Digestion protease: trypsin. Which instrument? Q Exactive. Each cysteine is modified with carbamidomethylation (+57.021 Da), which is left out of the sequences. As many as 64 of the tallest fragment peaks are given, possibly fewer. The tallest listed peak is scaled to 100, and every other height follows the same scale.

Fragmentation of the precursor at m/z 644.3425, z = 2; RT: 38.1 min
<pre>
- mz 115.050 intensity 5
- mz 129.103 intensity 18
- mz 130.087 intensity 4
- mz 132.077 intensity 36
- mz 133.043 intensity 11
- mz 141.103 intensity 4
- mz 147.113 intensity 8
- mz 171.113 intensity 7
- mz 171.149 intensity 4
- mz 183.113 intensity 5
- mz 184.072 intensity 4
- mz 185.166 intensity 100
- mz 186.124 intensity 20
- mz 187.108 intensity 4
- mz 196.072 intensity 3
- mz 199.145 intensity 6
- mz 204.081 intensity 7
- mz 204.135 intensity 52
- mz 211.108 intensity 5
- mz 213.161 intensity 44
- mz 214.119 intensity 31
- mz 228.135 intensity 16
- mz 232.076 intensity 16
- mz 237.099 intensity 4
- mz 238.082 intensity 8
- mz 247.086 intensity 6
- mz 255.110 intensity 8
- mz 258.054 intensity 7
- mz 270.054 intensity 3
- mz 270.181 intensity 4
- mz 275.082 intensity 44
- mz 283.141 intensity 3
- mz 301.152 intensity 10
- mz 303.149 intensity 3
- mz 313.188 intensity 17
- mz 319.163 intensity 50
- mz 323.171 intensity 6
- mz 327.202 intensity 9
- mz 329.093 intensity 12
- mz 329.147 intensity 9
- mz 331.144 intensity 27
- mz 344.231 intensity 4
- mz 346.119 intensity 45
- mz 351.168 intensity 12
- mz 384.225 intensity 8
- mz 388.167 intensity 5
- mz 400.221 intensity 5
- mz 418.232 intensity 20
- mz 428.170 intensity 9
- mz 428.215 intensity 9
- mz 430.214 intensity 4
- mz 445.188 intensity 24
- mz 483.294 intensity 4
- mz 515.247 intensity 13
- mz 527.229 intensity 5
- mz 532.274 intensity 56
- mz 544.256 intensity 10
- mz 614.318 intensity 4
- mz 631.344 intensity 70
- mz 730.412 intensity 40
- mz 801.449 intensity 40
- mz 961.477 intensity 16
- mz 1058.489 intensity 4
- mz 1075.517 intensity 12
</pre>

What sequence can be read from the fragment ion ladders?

For precursor m/z 644.3425 and charge 2+: neutral mass 1286.670 Da.

Starting from water plus a proton (19.018), the y series reads from the C-terminus:
y1 147.113: +128.095 = K
y2 204.135: +57.022 = G
y3 319.163: +115.028 = D
y4 418.232: +99.069 = V
y5 532.274: +114.042 = N
y6 631.344: +99.070 = V
y7 730.412: +99.068 = V
y8 801.449: +71.037 = A
y9 961.477: +160.028 = C(+57.02)
y10 1075.517: +114.040 = N
Subtracting the last y ion from MH+: 212.16 = possibly L/I + V (order not shown)

The b ions, taken from the N-terminus, build up from a proton (1.007):
b2 213.161: +212.154 = possibly L/I + V (order not shown)
b3 327.202: +114.041 = N

Result: {212.154}NCAVVNVDGK, incomplete where a mass is shown.

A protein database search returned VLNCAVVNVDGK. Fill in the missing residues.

212.154 Da is VL, whose residues add up to 212.152.
Calculated mass 1286.665 Da; observed 1286.670 Da.

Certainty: confident, 99%
Interpreted peaks:
- y1, 147.113
- y2, 204.135
- y3, 319.163
- y4, 418.232
- y5, 532.274
- y6, 631.344
- y7, 730.412
- y8, 801.449
- y9, 961.477
- y10, 1075.517
- b2, 213.161
- b3, 327.202
- y1-H2O, 129.103
- y1-NH3, 130.087
- y2-H2O, 186.124
- y2-NH3, 187.108
- y3-H2O, 301.152
- y4-H2O, 400.221
- y5-NH3, 515.247
- y6-NH3, 614.318
- y10-NH3, 1058.489
- a2, 185.166
- AV internal, 171.113
- VV-CO internal, 171.149
- VV internal, 199.145
- CA-CO internal, 204.081
- VN internal, 214.119
- LN internal, 228.135
- CA internal, 232.076
- NC-CO internal, 247.086
- AVV internal, 270.181
- NC internal, 275.082
- VVN internal, 313.188
- NVD internal, 329.147
- CAV internal, 331.144
- NCA internal, 346.119
- AVVN internal, 384.225
- LNC internal, 388.167
- VNVD internal, 428.215
- CAVV internal, 430.214
- NCAV internal, 445.188
- imm C(cam), 133.043